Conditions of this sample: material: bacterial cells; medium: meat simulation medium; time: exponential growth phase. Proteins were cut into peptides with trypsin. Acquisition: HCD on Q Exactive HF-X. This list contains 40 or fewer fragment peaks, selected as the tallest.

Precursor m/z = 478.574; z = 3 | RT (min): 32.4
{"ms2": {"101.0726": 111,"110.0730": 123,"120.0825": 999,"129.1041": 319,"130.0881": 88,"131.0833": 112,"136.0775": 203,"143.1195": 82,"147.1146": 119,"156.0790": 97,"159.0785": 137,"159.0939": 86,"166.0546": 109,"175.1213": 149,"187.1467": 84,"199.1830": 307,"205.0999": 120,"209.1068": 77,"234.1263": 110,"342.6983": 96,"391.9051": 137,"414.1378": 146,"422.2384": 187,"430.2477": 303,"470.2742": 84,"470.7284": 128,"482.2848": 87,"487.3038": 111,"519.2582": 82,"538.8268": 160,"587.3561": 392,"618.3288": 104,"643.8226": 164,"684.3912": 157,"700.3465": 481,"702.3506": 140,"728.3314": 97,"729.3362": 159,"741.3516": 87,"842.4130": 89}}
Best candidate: FGSQWKPDNQAR
P(correct): 90%
Also possible: none in contention
Mods: none
Chemical formula: C63H92N20O19
Calculated monoisotopic mass: 1432.6848 Da
Explained intensity: 29%
Cleavages seen: 4 of 11
Peak identities: F immonium = 120.0825, y6 = 700.3465, y11 2+ = 643.8226, y1 = 175.1213, b2 = 205.0999, W immonium = 159.0939